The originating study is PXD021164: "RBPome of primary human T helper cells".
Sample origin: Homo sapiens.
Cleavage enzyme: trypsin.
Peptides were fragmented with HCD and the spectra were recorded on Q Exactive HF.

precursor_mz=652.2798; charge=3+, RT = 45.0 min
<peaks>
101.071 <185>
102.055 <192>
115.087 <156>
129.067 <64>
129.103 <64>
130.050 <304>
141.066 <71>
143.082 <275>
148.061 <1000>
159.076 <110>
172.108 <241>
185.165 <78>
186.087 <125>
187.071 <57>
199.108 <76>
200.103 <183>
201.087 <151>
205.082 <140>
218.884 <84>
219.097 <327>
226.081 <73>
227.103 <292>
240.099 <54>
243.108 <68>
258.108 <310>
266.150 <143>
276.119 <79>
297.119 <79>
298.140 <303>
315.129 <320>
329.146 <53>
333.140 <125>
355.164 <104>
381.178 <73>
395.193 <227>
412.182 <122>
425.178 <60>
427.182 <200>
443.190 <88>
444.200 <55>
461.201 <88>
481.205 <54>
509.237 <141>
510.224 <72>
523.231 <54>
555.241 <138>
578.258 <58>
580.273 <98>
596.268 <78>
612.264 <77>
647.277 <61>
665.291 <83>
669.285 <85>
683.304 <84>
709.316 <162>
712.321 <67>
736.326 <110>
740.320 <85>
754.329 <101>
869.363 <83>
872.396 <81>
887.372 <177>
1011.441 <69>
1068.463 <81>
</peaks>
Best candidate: [Carbamidomethyl]-AADPPAENSSAPEAEQGGAE, probability 0.80 or AAD[Carbamidomethyl]PPAENSSAPEAEQGGAE, probability 0.05
These differ only in where the modification sits.
Source protein: Y-box-binding protein 1 (YBX1, P67809); Location: 305-324
Ion assignments (best match): 101.071 [a1], 102.055 [imm. E], 129.067 [b1], 130.050 [y1-18], 141.066 [internal-SA-18], 148.061 [y1], 159.076 [internal-SA], 172.108 [a2], 186.087 [internal-QG], 187.071 [internal-AD], 199.108 [internal-PE-28], 200.103 [b2], 201.087 [y2-18], 219.097 [y2], 227.103 [internal-PE], 243.108 [internal-QGG], 258.108 [y3-18], 266.150 [internal-PPA], 276.119 [y3], 297.119 [b3-18], 298.140 [internal-PAE], 315.129 [b3], 329.146 [internal-AEQ], 333.140 [y4], 381.178 [internal-ADPP], 395.193 [internal-PPAE], 412.182 [b4], 427.182 [internal-PEAE], 443.190 [y5-18], 461.201 [y5], 509.237 [b5], 555.241 [internal-PEAEQ], 580.273 [b6], 596.268 [internal-PPAENS], 612.264 [internal-PEAEQG], 709.316 [b7], 869.363 [y9-18], 887.372 [y9], 1068.463 [b11]